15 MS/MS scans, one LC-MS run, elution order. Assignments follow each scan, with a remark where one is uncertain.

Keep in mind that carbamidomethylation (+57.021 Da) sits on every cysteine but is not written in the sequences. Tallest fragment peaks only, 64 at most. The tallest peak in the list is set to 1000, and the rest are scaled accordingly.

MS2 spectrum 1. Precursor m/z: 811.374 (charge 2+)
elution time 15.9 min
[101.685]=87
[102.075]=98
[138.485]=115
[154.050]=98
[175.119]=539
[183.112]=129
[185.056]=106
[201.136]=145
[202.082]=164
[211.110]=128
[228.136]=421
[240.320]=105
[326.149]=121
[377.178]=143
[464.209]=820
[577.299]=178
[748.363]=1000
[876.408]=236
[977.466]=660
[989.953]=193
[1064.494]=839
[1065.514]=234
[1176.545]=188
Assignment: INSDQSTQGNISSDR (confidence 99%)
Calculated mass: 1620.7340 Da
Observed mass: 1620.733 Da
Specificity: one end was not made by the enzyme
Marked peaks:
mz,ion
175.119,y1
202.082,int NS
211.110,b2-NH3
228.136,b2
377.178,y3
464.209,y4
577.299,y5
748.363,y7
876.408,y8
977.466,y9
1064.494,y10

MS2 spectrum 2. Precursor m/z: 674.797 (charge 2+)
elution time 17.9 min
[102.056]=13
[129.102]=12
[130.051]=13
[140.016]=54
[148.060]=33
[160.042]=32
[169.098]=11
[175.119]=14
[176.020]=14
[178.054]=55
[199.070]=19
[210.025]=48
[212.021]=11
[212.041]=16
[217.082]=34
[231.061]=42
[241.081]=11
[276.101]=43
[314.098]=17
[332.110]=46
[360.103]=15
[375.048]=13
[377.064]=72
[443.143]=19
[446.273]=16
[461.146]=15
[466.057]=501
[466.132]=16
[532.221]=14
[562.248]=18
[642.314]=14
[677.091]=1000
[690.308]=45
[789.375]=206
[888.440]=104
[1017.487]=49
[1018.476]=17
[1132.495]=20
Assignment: TDDEVVQREEE (confidence 99%)
Calculated mass: 1347.5790 Da
Observed mass: 1347.579 Da
Specificity: one end was not made by the enzyme
Marked peaks:
mz,ion
102.056,E immonium
130.051,y1-H2O
148.060,y1
199.070,b2-H2O
217.082,b2
314.098,b3-H2O
332.110,b3
360.103,int DDE
443.143,b4-H2O
461.146,b4
562.248,y4
690.308,y5
789.375,y6
888.440,y7
1017.487,y8
1132.495,y9

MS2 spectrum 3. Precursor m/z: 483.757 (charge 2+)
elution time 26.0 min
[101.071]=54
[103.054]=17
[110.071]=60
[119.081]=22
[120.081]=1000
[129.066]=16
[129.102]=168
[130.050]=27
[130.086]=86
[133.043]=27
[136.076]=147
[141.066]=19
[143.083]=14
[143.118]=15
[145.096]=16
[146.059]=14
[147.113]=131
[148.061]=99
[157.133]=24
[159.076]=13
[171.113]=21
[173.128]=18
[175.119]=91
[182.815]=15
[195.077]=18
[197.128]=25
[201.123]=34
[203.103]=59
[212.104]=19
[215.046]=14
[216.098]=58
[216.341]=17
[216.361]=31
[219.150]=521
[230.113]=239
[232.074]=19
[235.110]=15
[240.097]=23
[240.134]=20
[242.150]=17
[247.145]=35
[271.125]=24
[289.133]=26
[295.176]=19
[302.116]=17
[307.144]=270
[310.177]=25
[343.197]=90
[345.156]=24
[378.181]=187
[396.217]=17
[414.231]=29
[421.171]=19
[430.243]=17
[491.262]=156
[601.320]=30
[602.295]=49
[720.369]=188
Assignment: FVTQLACK (confidence 98%)
Calculated mass: 965.5004 Da
Observed mass: 965.499 Da
Specificity: one end was not made by the enzyme
Marked peaks:
mz,ion
101.071,Q immonium
120.081,F immonium
129.102,y1-H2O
130.086,y1-NH3
133.043,C(cam) immonium
147.113,y1
173.128,int VT-CO
201.123,int VT
212.104,int TQ-H2O
219.150,a2
230.113,int TQ
232.074,int AC
242.150,int QL
247.145,b2
289.133,y2-H2O
307.144,y2
343.197,int TQL
378.181,y3
491.262,y4
602.295,y5-NH3
720.369,y6

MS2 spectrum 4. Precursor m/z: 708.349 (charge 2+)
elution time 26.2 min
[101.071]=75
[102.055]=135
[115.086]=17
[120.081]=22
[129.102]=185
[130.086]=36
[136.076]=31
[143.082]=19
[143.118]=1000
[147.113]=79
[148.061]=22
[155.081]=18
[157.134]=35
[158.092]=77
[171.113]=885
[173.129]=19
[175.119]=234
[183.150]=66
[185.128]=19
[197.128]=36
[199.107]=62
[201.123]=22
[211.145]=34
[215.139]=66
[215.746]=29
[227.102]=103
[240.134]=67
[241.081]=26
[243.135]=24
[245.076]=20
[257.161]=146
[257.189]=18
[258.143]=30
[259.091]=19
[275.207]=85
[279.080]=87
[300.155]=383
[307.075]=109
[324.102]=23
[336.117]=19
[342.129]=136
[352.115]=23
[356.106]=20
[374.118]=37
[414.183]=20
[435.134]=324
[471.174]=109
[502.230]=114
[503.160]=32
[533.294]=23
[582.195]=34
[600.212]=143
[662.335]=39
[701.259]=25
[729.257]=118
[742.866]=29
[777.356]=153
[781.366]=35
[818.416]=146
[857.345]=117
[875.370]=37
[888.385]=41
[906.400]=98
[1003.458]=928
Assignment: GLELPEDEEEKK (confidence 99%)
Calculated mass: 1414.6828 Da
Observed mass: 1414.683 Da
Specificity: one end was not made by the enzyme
Marked peaks:
mz,ion
102.055,E immonium
129.102,y1-H2O
130.086,y1-NH3
143.118,a2
147.113,y1
171.113,b2
183.150,int LP-CO
199.107,int PE-CO
211.145,int LP
215.139,int LE-CO
227.102,int PE
240.134,int EK-H2O
241.081,int EE-H2O
243.135,int LE
245.076,int ED
258.143,int EK
259.091,int EE
275.207,y2
300.155,b3
342.129,int PED
356.106,int EDE-H2O
374.118,int EDE
471.174,int PEDE
502.230,y8++
503.160,int EDEE
533.294,y4
600.212,int PEDEE
662.335,y5
729.257,int PEDEEE
777.356,y6
888.385,y7-H2O
906.400,y7
1003.458,y8

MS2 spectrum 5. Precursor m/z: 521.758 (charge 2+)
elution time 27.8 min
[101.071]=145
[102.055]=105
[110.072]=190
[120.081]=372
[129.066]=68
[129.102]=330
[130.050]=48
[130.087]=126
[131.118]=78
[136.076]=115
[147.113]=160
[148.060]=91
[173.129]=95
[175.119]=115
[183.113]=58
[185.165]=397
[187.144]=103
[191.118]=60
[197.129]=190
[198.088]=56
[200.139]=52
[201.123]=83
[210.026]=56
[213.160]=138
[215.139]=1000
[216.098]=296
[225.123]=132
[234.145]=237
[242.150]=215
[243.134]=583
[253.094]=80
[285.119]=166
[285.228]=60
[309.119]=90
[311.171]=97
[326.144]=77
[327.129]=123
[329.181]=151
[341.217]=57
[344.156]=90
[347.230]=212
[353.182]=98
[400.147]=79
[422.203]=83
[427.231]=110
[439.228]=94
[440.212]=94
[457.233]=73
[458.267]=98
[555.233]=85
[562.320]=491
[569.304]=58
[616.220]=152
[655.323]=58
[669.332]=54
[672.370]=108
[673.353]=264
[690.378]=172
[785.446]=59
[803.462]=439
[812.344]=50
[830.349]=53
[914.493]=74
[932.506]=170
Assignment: VLTLTDDHE (confidence 75%)
Observed mass: 1041.501 Da
Marked peaks:
mz,ion
102.055,E immonium
110.072,H immonium
130.050,y1-H2O
148.060,y1
185.165,a2
213.160,b2
285.119,y2
400.147,y3
439.228,b8-H2O++
616.220,y5
812.344,y7-H2O
830.349,y7

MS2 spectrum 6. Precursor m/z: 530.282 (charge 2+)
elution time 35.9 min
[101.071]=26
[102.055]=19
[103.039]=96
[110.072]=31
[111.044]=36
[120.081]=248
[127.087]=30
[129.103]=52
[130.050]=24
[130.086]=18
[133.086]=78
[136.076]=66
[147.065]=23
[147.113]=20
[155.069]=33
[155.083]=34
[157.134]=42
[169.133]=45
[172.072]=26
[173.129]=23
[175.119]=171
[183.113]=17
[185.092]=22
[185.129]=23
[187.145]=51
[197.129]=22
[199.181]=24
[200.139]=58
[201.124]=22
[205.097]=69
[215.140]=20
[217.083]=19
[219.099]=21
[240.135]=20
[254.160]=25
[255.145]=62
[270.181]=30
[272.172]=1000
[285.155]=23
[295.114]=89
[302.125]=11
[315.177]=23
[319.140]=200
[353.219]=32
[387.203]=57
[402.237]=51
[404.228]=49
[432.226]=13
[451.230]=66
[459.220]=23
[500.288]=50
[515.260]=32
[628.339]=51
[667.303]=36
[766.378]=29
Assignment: FGNLIAGDPR (confidence 99%)
Calculated mass: 1058.5509 Da
Observed mass: 1058.549 Da
Specificity: one end was not made by the enzyme
Marked peaks:
mz,ion
120.081,F immonium
157.134,int IA-CO
172.072,int GN
175.119,y1
185.129,int IA
205.097,b2
254.160,y2-H2O
255.145,y2-NH3
272.172,y2
285.155,int GNL
319.140,b3
387.203,y3
404.228,a4
432.226,b4
515.260,y5
628.339,y6

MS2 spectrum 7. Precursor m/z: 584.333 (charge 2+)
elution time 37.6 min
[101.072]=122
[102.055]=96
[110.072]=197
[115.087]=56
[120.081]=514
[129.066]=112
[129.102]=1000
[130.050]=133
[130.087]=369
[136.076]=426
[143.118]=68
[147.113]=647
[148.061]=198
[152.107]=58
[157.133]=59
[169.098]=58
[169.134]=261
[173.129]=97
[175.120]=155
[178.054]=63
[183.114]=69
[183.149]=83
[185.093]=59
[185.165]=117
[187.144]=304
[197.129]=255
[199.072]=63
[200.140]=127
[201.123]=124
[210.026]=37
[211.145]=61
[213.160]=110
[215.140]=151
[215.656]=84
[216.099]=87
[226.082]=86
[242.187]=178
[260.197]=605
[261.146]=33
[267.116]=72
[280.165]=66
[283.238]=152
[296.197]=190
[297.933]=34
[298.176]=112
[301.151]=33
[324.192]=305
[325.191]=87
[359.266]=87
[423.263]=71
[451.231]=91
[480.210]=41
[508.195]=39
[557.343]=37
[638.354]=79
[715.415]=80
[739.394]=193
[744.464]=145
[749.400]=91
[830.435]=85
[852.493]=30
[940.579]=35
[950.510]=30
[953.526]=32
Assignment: LTTLTSQYIK (confidence 99%)
Calculated mass: 1166.6547 Da
Observed mass: 1166.651 Da
Specificity: one end was not made by the enzyme
Marked peaks:
mz,ion
101.072,Q immonium
129.102,y1-H2O
130.087,y1-NH3
136.076,Y immonium
147.113,y1
187.144,a2
197.129,b2-H2O
215.140,b2
242.187,y2-H2O
260.197,y2
298.176,b3-H2O
423.263,y3
480.210,int TSQY
638.354,y5
739.394,y6
852.493,y7
953.526,y8

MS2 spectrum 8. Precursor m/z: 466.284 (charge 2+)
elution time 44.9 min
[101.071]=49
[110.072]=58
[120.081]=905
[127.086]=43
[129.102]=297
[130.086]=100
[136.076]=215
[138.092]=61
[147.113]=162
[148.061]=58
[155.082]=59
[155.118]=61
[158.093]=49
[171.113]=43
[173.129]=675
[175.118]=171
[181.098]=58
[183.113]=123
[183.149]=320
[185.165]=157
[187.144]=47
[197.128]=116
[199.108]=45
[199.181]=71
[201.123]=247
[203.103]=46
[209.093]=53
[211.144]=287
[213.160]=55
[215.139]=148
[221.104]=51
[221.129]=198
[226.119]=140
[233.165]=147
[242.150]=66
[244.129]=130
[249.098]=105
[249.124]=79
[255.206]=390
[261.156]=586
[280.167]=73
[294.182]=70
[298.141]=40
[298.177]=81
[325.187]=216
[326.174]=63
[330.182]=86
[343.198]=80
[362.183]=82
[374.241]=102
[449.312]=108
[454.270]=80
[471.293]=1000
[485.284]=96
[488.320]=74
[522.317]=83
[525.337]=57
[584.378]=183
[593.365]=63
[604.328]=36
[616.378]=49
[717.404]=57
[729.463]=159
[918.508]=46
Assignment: VTFLPLNK (confidence 99%)
Calculated mass: 930.5539 Da
Observed mass: 930.553 Da
Specificity: one end was not made by the enzyme
Marked peaks:
mz,ion
120.081,F immonium
129.102,y1-H2O
130.086,y1-NH3
147.113,y1
173.129,a2
183.113,b2-H2O
183.149,int LP-CO
201.123,b2
211.144,int LP
221.129,int TF-CO
244.129,y2-NH3
249.124,int TF
261.156,y2
325.187,int PLN
330.182,b3-H2O
374.241,y3
454.270,y4-NH3
471.293,y4
584.378,y5

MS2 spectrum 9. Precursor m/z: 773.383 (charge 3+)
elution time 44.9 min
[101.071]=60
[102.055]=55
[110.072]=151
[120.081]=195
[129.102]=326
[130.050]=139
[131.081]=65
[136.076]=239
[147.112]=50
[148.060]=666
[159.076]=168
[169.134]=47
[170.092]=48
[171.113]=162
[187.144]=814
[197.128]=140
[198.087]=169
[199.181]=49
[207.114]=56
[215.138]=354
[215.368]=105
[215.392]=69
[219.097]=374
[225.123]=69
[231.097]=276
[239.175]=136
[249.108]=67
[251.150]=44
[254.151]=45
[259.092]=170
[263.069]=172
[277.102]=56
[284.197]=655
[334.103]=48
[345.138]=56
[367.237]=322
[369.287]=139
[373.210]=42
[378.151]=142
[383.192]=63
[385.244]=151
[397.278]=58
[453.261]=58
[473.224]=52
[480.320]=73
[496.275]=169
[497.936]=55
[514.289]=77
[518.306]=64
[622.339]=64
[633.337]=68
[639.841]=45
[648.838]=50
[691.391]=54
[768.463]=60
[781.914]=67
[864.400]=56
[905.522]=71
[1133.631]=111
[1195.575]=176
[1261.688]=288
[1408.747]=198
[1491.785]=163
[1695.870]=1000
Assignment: TIGTKPVAHIDQFTADM[+15.9949]LGSAE (confidence 90%)
Calculated mass: 2317.1260 Da
Observed mass: 2317.127 Da
Specificity: one end was not made by the enzyme
Marked peaks:
mz,ion
101.071,Q immonium
102.055,E immonium
110.072,H immonium
120.081,F immonium
130.050,y1-H2O
131.081,int GT-CO
148.060,y1
159.076,int GT
171.113,int IG
187.144,a2
197.128,b2-H2O
215.138,b2
219.097,y2
251.150,int HI
254.151,b3-H2O
263.069,int DM[+15.9949]
345.138,y4-H2O
373.210,b4
453.261,b9++
518.306,int PVAHI
622.339,b12-H2O++
633.337,int PVAHID
768.463,b8
781.914,b15-H2O++
905.522,b9
1133.631,b11
1261.688,b12
1408.747,b13
1491.785,b14-H2O
1695.870,b16

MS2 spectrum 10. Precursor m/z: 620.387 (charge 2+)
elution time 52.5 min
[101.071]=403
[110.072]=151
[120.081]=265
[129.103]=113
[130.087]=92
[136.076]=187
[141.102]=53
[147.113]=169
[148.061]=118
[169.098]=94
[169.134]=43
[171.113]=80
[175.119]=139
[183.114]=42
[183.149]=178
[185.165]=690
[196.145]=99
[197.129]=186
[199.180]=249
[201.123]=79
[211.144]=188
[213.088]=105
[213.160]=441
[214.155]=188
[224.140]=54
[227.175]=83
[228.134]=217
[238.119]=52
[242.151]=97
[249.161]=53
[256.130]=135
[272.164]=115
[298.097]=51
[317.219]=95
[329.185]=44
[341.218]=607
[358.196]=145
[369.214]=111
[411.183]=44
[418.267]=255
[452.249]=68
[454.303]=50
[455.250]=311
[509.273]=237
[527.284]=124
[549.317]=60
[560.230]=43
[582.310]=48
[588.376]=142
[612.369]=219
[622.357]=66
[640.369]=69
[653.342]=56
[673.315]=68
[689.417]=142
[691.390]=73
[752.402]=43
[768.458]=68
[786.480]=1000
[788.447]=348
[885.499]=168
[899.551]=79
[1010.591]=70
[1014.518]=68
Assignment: IVQLPTGLTGIK (confidence 99%)
Calculated mass: 1238.7598 Da
Observed mass: 1238.759 Da
Specificity: one end was not made by the enzyme
Marked peaks:
mz,ion
101.071,Q immonium
129.103,y1-H2O
130.087,y1-NH3
147.113,y1
185.165,a2
213.160,b2
238.119,int PTG-H2O
256.130,int PTG
317.219,y3
341.218,b3
369.214,int LPTG
418.267,y4
454.303,b4
527.284,int PTGLTG
588.376,y6
689.417,y7
768.458,y8-H2O
786.480,y8
899.551,y9
1010.591,y10-NH3

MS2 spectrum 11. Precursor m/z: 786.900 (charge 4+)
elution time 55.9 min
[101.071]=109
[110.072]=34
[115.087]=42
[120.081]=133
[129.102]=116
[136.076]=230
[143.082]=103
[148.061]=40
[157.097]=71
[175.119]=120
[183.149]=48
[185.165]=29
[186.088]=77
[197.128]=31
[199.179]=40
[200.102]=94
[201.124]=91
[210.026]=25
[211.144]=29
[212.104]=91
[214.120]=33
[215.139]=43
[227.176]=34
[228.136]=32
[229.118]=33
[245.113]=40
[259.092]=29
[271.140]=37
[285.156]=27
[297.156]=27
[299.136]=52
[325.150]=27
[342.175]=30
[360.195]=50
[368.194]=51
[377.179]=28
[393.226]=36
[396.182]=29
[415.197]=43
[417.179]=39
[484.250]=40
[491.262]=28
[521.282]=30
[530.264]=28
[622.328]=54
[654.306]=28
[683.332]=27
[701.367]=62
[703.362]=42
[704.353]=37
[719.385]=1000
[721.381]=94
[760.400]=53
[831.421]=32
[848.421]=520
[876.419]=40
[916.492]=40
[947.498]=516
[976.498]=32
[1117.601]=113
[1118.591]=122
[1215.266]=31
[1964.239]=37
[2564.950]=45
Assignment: AAAQAAYLVGVSDPNSQAGQQGLVEPTQFAR (confidence 90%)
Calculated mass: 3143.5636 Da
Observed mass: 3143.571 Da
Specificity: one end was not made by the enzyme
Marked peaks:
mz,ion
101.071,Q immonium
115.087,a2
120.081,F immonium
129.102,int VG-CO
136.076,Y immonium
143.082,b2
157.097,int VG
175.119,y1
186.088,int GQ
200.102,int AQ
201.124,int VE-CO
212.104,int PN
214.120,b3
229.118,int VE
271.140,int AAQ
299.136,int PNS
325.150,b4-NH3
342.175,b4
360.195,y6++
377.179,int TQF
393.226,y3
396.182,b5-NH3
484.250,b6
521.282,y4
622.328,y5
701.367,y6-H2O
719.385,y6
760.400,b8
848.421,y7
916.492,b10
947.498,y8
1117.601,y10

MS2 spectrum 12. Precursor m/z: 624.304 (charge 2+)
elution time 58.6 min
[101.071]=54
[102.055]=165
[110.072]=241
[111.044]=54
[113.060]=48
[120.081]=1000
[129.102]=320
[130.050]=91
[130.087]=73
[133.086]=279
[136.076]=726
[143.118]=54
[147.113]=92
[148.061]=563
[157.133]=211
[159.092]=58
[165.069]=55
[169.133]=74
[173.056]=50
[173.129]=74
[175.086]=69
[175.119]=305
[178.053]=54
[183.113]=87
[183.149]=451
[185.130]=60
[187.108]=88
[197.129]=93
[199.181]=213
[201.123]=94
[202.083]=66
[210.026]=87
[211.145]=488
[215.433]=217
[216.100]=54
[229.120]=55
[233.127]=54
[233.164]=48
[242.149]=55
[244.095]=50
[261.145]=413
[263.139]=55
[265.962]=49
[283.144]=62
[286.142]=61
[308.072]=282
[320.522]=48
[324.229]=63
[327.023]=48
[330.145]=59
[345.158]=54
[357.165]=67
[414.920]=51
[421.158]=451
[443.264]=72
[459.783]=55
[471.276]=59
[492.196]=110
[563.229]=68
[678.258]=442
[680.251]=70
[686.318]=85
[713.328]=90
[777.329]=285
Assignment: M[+15.9949]CLAADVPLIE (confidence 99%)
Calculated mass: 1246.5937 Da
Observed mass: 1246.593 Da
Specificity: one end was not made by the enzyme
Marked peaks:
mz,ion
102.055,E immonium
130.050,y1-H2O
148.061,y1
261.145,y2
286.142,int ADV
308.072,b2
324.229,int PLI
345.158,int CLA
421.158,b3
471.276,y4
492.196,b4
563.229,b5
678.258,b6
713.328,b7-CH4SO
777.329,b7

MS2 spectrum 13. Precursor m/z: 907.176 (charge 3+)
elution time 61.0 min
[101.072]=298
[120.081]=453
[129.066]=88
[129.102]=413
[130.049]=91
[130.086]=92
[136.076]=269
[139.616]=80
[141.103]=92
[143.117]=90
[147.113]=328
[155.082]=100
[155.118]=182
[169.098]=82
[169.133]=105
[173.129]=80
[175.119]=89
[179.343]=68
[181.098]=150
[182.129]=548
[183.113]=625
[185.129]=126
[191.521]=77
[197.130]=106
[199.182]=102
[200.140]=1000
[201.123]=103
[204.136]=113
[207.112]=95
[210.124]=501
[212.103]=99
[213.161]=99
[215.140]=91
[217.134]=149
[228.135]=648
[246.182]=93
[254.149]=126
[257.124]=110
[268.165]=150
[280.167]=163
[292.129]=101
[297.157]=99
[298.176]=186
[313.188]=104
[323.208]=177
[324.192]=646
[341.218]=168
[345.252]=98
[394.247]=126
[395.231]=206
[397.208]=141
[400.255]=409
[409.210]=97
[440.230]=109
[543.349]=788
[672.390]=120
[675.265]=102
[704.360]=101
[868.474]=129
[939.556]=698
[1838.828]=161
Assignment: QVIALSVGNRPSLSNPFPAVEPTVVK (confidence 90%)
Calculated mass: 2718.5068 Da
Observed mass: 2718.506 Da
Specificity: one end was not made by the enzyme
Marked peaks:
mz,ion
101.072,a1
120.081,F immonium
129.102,y1-H2O
130.086,y1-NH3
141.103,int PA-CO
147.113,y1
169.098,int PA
173.129,y3++
183.113,int LS-H2O
185.129,int IA
200.140,a2
201.123,int LS
210.124,b2-H2O
212.103,int NP
213.161,int VI
215.140,y4-NH3++
228.135,b2
246.182,y2
268.165,int PAV
280.167,int PSL-H2O
298.176,int PSL
323.208,b3-H2O
324.192,b3-NH3
341.218,b3
345.252,y3
394.247,b4-H2O
395.231,b4-NH3
397.208,int PAVE
543.349,y5
672.390,y6
939.556,y9

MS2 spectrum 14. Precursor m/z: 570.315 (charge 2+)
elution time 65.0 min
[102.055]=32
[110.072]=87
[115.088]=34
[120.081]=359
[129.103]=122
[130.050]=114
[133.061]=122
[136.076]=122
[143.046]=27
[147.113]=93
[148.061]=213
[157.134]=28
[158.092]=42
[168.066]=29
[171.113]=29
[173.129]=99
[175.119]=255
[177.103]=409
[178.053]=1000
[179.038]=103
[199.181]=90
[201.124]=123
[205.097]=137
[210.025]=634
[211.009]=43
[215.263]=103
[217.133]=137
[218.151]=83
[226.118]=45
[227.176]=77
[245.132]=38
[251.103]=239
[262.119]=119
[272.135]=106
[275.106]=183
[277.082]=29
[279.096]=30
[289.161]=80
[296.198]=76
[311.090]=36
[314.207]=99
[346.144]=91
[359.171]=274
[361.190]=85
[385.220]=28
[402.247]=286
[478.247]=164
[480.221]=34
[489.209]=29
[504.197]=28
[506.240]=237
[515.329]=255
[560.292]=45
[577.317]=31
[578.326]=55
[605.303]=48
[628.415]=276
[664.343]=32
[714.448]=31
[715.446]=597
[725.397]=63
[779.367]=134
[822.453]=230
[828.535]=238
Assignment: GFIPFNFVAK (confidence 85%)
Calculated mass: 1138.6175 Da
Observed mass: 1138.615 Da
Specificity: one end was not made by the enzyme
Marked peaks:
mz,ion
120.081,F immonium
129.103,y1-H2O
147.113,y1
177.103,a2
201.124,y2-NH3
205.097,b2
218.151,y2
578.326,y5
725.397,y6
822.453,y7

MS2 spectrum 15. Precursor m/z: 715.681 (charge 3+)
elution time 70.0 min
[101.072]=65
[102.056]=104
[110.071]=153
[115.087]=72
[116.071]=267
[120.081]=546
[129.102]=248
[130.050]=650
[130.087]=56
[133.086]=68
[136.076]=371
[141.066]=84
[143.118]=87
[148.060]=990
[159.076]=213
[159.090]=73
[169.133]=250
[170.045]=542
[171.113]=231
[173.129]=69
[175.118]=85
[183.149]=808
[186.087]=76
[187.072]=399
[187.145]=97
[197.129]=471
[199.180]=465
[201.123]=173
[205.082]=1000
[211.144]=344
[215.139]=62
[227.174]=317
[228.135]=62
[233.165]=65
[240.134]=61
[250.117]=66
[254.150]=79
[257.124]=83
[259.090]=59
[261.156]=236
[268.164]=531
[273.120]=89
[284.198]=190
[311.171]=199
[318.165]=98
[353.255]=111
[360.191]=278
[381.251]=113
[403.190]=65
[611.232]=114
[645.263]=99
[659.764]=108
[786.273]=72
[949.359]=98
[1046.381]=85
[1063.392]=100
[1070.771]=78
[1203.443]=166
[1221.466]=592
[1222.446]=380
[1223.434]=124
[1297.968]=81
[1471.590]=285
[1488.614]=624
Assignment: SANYCHTSQGDPIGLILLGE (confidence 90%)
Calculated mass: 2144.0208 Da
Observed mass: 2144.021 Da
Specificity: one end was not made by the enzyme
Marked peaks:
mz,ion
101.072,Q immonium
102.056,E immonium
110.071,H immonium
130.050,y1-H2O
136.076,Y immonium
141.066,b2-H2O
143.118,int IG-CO
148.060,y1
159.076,b2
171.113,int IG
183.149,int PI-CO
186.087,int AN
187.072,y2-H2O
199.180,int LI-CO
205.082,y2
211.144,int PI
227.174,int LI
268.164,int PIG
273.120,b3
284.198,int IGL
318.165,y3
381.251,int PIGL
611.232,b11++
659.764,b12++
1203.443,b11-H2O
1221.466,b11
1471.590,b14-NH3
1488.614,b14

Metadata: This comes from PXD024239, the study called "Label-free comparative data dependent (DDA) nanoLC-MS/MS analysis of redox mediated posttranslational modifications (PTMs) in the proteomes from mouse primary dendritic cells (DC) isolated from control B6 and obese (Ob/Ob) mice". The sample was sourced from Mus musculus. Peptides were generated by digestion with trypsin. The mass spectrometer used for acquisition was Q Exactive HF.